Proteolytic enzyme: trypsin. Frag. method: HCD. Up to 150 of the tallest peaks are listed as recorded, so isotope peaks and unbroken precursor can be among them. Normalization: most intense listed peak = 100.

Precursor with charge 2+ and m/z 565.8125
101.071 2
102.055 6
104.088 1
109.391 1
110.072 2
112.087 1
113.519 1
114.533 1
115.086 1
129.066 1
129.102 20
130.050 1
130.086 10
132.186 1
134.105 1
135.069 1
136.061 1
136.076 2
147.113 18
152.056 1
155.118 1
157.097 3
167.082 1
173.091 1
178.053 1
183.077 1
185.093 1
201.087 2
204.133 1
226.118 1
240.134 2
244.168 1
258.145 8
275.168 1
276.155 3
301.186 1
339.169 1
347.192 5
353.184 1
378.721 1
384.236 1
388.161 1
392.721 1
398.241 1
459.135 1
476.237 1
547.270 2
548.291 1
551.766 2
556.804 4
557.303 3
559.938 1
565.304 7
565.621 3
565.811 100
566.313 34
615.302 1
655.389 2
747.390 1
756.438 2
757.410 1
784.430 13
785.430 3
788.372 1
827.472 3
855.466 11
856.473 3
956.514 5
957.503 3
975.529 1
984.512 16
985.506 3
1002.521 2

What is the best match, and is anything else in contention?
- GVARLSAEAEK 99%

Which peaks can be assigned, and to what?
565.811  parent²⁺
566.313  parent²⁺ iso1
129.102  a2
147.113  y1
984.512  b10
784.430  b8
855.466  b9
130.086  y1-NH3
258.145  y2-H2O
102.055  Imm-E
956.514  y9-H2O
347.192  y3
556.804  parent-H2O²⁺
557.303  parent-H2O²⁺ iso1
785.430  b8 iso1
276.155  y2
827.472  a9
957.503  y9-NH3
856.473  b9 iso1
157.097  b2
655.389  b7
201.087  int. AE
756.438  a8
547.270  y5
392.721  b8²⁺
747.390  y7
384.236  b4
173.091  int. AE-CO
476.237  y4
183.077  int. AE-H2O
112.087  Imm-R-NH3

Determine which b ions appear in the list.
b2, b4, b7, b8, b9 and b10.

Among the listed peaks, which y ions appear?
y1, y2, y3, y4, y5 and y7.

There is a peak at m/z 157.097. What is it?
Ion b2 is the peak at m/z 157.097: the first 2 residues (GV), charge 1+.

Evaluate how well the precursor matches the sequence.
+1.2 ppm, based on a calculated m/z of 565.8118.